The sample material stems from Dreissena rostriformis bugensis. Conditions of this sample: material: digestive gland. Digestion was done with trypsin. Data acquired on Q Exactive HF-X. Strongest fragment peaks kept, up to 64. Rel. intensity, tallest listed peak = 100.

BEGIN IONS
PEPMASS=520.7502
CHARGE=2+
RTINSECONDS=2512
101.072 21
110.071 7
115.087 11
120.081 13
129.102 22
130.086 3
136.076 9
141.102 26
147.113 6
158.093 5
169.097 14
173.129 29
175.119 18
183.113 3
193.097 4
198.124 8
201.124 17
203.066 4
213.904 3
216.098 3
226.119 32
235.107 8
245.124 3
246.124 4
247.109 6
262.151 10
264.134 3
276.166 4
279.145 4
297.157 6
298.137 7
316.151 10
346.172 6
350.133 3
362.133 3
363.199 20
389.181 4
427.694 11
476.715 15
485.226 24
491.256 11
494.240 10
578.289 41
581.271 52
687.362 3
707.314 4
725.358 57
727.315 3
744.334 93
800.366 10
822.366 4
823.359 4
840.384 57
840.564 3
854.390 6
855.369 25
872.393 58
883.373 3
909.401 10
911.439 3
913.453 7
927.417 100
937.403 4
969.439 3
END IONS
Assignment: APQYSMTSR
Conf.: 0.90
Could also be: none found
Modified residues: none
Elemental formula: C43H69N13O15S
Precursor mass error: +9.8 ppm
Source protein: Outer dense fiber protein 3 (DPMN_052261, A0A9D4CL53)
Protein positions: 194-202
Stretches of unproven order: none
Annotated peaks:
| m/z | ion |
|---|---|
| 744.33 | y6 |
| 872.39 | y7 |
| 581.27 | y5 |
| 226.12 | int. PQ |
| 141.10 | a2 |
| 855.37 | y7-NH3 |
| 485.23 | y8++ |
| 101.07 | imm Q |
| 363.20 | y3 |
| 175.12 | y1 |
| 476.72 | y8-NH3++ |
| 169.10 | b2 |
| 427.69 | y7-H2O++ |
| 262.15 | y2 |
| 494.24 | y4 |
| 136.08 | imm Y |
| 198.12 | int. PQ-CO |
| 297.16 | b3 |
| 346.17 | y3-NH3 |
| 854.39 | y7-H2O |
| 158.09 | y1-NH3 |
| 279.15 | b3-H2O |
| 389.18 | int. PQY |
| 969.44 | y8 |
| 245.12 | y2-NH3 |
| 727.32 | y6-NH3 |